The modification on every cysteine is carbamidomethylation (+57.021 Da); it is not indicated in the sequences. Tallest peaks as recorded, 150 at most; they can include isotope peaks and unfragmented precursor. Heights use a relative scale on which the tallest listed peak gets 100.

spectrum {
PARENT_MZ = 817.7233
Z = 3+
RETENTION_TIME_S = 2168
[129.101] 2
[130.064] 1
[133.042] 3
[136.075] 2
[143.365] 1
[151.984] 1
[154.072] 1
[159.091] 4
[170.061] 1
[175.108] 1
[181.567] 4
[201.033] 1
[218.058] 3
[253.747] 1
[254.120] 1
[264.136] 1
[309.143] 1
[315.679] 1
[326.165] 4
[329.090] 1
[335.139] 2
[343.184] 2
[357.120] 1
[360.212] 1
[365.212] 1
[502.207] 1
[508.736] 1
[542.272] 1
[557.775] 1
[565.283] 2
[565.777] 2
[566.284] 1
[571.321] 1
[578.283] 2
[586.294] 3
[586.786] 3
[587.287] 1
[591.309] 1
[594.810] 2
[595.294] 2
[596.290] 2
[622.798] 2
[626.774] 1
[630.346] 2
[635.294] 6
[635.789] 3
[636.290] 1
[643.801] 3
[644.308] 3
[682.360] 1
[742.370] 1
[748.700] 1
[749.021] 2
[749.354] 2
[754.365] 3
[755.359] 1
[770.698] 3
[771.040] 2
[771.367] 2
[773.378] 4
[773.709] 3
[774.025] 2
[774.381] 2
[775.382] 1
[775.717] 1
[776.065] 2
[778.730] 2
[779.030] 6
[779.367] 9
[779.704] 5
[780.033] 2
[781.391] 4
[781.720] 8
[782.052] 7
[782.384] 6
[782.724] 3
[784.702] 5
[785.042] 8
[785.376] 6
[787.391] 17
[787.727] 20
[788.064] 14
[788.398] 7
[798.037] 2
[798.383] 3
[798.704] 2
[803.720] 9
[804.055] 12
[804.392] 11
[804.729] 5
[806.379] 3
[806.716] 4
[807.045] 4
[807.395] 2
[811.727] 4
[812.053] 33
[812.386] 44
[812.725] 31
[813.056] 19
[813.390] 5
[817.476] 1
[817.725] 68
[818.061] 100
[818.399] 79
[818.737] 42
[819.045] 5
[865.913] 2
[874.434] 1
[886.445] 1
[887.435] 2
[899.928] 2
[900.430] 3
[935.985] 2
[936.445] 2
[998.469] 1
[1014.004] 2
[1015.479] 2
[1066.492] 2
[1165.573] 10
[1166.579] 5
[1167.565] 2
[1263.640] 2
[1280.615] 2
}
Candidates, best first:
  WRNRCQNRDVRQYVQGCGV [99%]
Modified residues: only the fixed ones
Molecular formula: C100H159N39O30S2
Monoisotopic mass: 2450.1556 Da
Precursor mass error: -3.1 ppm
Explained intensity: 63%
Protein's organism: Homo sapiens
Residues whose order the peaks leave open: W1-R2, N3-C5, Q6-N7, R11-G16
Peaks accounted for: 175.11 = y(2) +GV; 335.14 = y(3) +C; 1066.49 = y(9); 1165.57 = y(10) +V; 1280.62 = y(11) +D; 343.18 = b(2) +WR; 773.38 = b(5) +NRC; 1015.48 = b(7) +QN; 586.29 = b(8) 2+ +R; 643.80 = b(9) 2+ +D; 1167.57 = b(18) 2+; 326.17 = b(2)-NH3; 755.36 = b(5)-H2O; 635.29 = b(9)-NH3 2+; 811.73 = parent-H2O 3+; 812.05 = parent-NH3 3+; 817.73 = parent 3+; 587.29 = internal RNRC; 133.04 = imm. C(cam); 136.08 = imm. Y; 159.09 = imm. W; 635.79 = b(9)-NH3 2+ isotope; 636.29 = b(9)-NH3 2+ 2nd isotope; 644.31 = b(9) 2+ isotope; 774.38 = b(5) isotope; 775.38 = b(5) 2nd isotope; 812.39 = parent-NH3 3+ isotope; 812.73 = parent-NH3 3+ 2nd isotope; 813.06 = parent-NH3 3+ 3rd isotope; 818.06 = parent 3+ isotope; 818.40 = parent 3+ 2nd isotope; 818.74 = parent 3+ 3rd isotope; 1166.58 = y(10) isotope

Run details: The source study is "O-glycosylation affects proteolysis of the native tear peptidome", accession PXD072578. The material is from Homo sapiens. Sample conditions: material: tear fluid; extract: endogenous peptides (10 kDa filtrate). Enzyme field: none; sample not digested. These are HCD spectra acquired on Orbitrap Eclipse.